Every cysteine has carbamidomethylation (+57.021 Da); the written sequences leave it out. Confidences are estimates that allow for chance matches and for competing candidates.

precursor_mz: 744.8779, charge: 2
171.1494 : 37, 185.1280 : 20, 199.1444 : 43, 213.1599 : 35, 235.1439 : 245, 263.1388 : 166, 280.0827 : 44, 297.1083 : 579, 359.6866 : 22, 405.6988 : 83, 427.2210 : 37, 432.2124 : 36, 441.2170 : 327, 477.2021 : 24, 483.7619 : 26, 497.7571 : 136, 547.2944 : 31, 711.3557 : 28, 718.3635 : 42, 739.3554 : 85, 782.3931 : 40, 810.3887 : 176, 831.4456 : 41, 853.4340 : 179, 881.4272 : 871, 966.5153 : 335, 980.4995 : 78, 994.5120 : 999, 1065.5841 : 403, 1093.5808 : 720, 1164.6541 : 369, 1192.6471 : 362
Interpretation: YYRGAQAAIVVYD (prob. 99%)
Theoretical neutral mass: 1487.7409 Da; Mass error: +0.2 ppm; Bond coverage: 6 of 12; Observed mass: 1487.741 Da
Fragment ions: b9+ = 994.51, b8+ = 881.43, b10+ = 1093.58, y2+ = 297.11, a10+ = 1065.58, a11+ = 1164.65, b11+ = 1192.65, a9+ = 966.52, b8++ = 441.22, VY-CO internal = 235.14, a8+ = 853.43, b7+ = 810.39, VY internal = 263.14, b9++ = 497.76, b6+ = 739.36, b7++ = 405.70, VV internal = 199.14, a7+ = 782.39, VV-CO internal = 171.15, b8-H2O++ = 432.21, IV internal = 213.16, b10++ = 547.29, a6+ = 711.36, AI internal = 185.13

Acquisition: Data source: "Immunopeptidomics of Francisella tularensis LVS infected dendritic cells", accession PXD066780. No enzymatic digestion preceded the measurement of these peptides. The spectra were recorded on Q Exactive.